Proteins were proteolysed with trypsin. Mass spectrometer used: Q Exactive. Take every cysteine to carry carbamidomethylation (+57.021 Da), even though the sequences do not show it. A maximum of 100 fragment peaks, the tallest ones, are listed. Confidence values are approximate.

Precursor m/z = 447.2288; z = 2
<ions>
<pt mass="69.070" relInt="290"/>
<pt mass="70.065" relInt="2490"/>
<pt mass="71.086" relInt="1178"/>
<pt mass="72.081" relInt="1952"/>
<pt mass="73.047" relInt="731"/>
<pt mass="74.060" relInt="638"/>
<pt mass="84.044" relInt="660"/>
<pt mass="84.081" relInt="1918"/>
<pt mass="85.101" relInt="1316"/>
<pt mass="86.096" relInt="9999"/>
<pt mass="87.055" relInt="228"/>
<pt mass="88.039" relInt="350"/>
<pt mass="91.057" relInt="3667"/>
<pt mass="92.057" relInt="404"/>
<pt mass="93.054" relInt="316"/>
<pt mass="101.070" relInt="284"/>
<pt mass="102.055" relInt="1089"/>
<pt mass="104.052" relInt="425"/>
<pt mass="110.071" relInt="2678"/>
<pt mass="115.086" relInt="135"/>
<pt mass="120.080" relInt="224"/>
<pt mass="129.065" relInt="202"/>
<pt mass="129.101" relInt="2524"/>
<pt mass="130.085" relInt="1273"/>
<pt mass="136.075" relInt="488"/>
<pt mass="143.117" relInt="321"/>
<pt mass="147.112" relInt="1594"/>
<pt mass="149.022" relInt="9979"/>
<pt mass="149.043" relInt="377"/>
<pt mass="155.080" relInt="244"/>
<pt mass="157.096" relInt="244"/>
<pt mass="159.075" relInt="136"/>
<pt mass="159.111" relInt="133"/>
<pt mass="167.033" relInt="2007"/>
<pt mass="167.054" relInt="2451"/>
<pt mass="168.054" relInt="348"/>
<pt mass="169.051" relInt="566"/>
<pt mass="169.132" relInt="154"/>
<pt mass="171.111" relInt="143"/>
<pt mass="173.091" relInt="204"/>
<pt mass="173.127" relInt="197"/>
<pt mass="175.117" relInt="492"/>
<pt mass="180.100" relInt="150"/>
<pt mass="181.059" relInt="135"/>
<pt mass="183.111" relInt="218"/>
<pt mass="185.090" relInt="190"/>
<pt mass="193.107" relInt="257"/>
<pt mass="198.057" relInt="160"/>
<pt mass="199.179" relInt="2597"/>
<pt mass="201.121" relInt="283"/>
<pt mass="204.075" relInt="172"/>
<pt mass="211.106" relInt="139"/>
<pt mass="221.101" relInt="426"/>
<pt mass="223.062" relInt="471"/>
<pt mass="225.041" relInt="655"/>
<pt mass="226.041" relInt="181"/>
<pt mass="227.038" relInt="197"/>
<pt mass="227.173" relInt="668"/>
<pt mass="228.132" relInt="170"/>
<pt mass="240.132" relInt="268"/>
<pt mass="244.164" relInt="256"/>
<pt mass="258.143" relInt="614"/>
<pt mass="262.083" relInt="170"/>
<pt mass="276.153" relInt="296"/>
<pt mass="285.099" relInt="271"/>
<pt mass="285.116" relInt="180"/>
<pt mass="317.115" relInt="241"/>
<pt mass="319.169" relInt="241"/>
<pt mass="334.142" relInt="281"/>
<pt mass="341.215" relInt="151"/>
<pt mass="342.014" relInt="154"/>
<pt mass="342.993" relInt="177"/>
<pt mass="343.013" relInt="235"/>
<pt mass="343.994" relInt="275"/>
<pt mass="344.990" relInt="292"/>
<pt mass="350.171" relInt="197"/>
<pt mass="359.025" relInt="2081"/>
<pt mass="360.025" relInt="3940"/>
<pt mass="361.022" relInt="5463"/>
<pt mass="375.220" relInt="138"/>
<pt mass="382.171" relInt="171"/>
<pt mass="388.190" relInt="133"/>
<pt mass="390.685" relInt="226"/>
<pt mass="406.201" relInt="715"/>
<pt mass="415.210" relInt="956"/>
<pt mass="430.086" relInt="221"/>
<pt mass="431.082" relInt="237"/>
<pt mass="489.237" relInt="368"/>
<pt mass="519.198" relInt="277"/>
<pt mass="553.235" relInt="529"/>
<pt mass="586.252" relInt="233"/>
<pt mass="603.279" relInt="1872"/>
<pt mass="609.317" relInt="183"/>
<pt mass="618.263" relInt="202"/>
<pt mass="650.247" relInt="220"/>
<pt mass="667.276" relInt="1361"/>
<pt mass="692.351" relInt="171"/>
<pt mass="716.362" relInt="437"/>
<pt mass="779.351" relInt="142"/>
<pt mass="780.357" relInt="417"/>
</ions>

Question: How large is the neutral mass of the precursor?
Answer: Result 892.443 Da; calc: (m/z − 1.00728) × 2.

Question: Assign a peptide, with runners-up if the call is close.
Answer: ILNM[Oxidation]SSGR
Assignment confidence: 99%

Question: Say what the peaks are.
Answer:
Imm-L/I 86.096
Imm-N 87.055
Imm-M 104.052
y1 175.117
a2 199.179
b2 227.173
y3 319.169
y6^2+ 334.142
b3 341.215
y7-17^2+ 382.171
y4-18 388.190
y7^2+ 390.685
y4 406.201
y5-64 489.237
y5 553.235
y6-64 603.279
y6-17 650.247
y6 667.276
y7-64 716.362
y7 780.357

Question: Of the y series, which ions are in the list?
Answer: y1, y3, y4, y5, y6 and y7.

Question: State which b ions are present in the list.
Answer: b2 and b3.

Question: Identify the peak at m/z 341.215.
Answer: The ion b3 accounts for m/z 341.215: the first 3 residues (ILN), charge 1+.